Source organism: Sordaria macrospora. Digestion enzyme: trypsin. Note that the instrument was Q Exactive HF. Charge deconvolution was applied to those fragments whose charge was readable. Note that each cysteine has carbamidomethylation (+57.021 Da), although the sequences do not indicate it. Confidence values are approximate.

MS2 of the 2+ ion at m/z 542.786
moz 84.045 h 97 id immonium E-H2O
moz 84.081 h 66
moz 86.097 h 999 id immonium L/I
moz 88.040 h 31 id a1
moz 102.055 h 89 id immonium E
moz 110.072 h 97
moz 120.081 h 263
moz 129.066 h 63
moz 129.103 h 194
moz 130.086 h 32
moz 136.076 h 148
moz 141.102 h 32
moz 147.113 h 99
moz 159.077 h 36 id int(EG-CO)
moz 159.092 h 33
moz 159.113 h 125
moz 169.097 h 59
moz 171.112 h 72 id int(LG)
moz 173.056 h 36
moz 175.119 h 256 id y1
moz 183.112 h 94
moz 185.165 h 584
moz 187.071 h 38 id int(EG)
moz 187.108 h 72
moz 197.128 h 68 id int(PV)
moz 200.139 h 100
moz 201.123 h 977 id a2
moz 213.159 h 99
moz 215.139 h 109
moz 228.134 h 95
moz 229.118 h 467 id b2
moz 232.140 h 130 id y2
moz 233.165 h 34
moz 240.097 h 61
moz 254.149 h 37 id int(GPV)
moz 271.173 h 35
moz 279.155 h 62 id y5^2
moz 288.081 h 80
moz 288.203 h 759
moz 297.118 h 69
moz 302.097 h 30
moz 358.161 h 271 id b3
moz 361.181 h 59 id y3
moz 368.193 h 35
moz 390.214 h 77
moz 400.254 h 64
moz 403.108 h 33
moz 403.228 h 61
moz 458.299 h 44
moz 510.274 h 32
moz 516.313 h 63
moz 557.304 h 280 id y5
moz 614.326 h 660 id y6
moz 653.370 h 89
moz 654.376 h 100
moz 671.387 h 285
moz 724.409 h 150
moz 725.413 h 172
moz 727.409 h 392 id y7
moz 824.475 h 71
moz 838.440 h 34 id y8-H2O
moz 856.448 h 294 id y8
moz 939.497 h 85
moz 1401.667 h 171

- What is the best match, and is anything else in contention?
  1. DIELGPVEGR [confident]

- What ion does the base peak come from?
  The m/z 86.097 peak is immonium L/I, meaning the immonium ion of leucine or isoleucine.